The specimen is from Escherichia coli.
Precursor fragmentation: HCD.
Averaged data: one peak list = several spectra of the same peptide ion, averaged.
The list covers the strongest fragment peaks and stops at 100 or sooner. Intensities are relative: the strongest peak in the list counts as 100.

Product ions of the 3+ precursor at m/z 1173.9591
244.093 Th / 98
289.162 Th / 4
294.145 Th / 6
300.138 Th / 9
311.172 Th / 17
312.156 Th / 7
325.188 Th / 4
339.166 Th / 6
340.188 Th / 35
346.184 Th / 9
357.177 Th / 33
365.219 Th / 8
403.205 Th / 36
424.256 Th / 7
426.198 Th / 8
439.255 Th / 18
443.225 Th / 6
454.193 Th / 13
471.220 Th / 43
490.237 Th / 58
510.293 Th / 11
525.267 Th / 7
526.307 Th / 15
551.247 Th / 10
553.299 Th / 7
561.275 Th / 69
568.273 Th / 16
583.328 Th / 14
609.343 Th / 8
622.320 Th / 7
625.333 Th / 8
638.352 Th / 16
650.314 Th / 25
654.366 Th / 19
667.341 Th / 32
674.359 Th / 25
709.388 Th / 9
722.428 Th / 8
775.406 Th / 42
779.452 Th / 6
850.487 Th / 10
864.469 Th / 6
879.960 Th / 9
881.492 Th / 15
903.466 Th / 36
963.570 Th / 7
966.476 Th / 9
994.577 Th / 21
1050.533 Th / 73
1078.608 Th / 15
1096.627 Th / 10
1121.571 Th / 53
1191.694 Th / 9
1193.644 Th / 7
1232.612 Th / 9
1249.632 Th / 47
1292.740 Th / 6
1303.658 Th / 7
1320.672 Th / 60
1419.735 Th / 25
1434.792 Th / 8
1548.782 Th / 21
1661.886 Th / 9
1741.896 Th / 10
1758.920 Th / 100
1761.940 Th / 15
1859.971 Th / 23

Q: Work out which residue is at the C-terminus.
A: It is arginine (R).

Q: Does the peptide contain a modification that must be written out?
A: No, nothing to report.

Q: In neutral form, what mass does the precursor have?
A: Taking the proton mass 1.00728 off the m/z and then multiplying by 3 gives 3518.855 Da.

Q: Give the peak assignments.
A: 244.093: b2 | 289.162: y2 | 300.138: int PAM | 311.172: int NPV | 325.188: int LNP | 339.166: b3-H2O | 340.188: int PIE | 346.184: y3 | 357.177: b3 | 365.219: int PVPA | 403.205: y4 | 424.256: int LNPV | 439.255: int PIEV | 443.225: a4 | 454.193: b4-NH3 | 471.220: b4 | 490.237: y5 | 510.293: int PIEVA | 526.307: int PAMLL | 551.247: b5-NH3 | 561.275: y6 | 568.273: b5 | 583.328: int PAMLLG | 609.343: int PVPAML | 638.352: int PIEVAQ | 650.314: b6-NH3 | 667.341: b6 | 674.359: y7 | 775.406: y8 | 879.960: y17(2+) | 903.466: y9 | 966.476: b9 | 1050.533: y10 | 1121.571: y11 | 1419.735: y14 | 1548.782: y15 | 1741.896: y17-NH3 | 1758.920: y17 | 1859.971: y18

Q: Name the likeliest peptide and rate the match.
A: DQLNPVPAMLLGALNLTPIEVAQAFQTIASGGNR [very strong, 99%]

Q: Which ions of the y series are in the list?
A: y2, y3, y4, y5, y6, y7, y8, y9, y10, y11, y14, y15, y17 and y18.